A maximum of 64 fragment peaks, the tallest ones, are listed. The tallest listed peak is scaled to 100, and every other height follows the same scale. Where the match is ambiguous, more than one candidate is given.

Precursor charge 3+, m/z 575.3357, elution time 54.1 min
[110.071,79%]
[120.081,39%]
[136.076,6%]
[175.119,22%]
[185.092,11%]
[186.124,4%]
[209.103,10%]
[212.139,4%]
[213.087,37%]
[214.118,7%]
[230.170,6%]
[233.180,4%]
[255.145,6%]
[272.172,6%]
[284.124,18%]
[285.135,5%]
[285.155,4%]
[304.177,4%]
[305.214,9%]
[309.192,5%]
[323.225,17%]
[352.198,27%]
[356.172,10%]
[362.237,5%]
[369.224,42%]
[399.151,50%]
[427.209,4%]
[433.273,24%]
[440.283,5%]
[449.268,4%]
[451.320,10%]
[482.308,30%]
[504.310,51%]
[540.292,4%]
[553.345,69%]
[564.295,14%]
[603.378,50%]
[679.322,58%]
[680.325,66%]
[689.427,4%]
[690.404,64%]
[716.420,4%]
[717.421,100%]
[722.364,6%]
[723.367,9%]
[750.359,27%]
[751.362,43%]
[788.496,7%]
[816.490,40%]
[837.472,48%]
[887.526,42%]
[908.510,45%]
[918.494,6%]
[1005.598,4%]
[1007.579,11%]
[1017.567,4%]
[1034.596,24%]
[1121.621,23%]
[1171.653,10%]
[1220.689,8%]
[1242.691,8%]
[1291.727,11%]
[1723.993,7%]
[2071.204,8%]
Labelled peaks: 175.119 is y1 | 272.172 is y2 | 369.224 is y3 | 482.308 is y4 | 553.345 is y5 | 690.404 is y6 | 837.472 is y7 | 908.510 is y8 | 1007.579 is y9 | 1121.621 is y10 | 1220.689 is y11 | 1291.727 is y12 | 433.273 is b1 | 504.310 is b2 | 603.378 is b3 | 717.421 is b4 | 816.490 is b5 | 887.526 is b6 | 1034.596 is b7 | 1171.653 is b8 | 1242.691 is b9 | 255.145 is y2-NH3 | 352.198 is y3-NH3 | 1017.567 is b7-NH3 | 689.427 is a4 | 788.496 is a5 | 1723.993 is precursor | 186.124 is VN-CO internal | 209.103 is HA internal | 214.118 is VN internal | 285.135 is FH internal | 285.155 is AVN internal | 356.172 is AFH internal | 427.209 is AFHA internal | 110.071 is imm. H | 120.081 is imm. F | 305.214 is intact tag
Candidate peptides:
1. [TMTpro]-QAVNVAFHALPPR - 99%
Mods: a TMTpro tag on the N-terminus; Error: -0.1 ppm; Intensity explained: 69%; Species: Rattus norvegicus

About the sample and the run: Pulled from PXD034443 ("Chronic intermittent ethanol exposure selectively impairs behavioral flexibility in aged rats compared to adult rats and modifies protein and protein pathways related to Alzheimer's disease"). The sample derives from Rattus norvegicus. Recorded for this sample: material: hippocampus; time: aged (70 weeks old at start); tmt mix: ethanol gavage and water gavage rats; fraction: 11. Cleaved with trypsin. Data acquired on Q Exactive HF.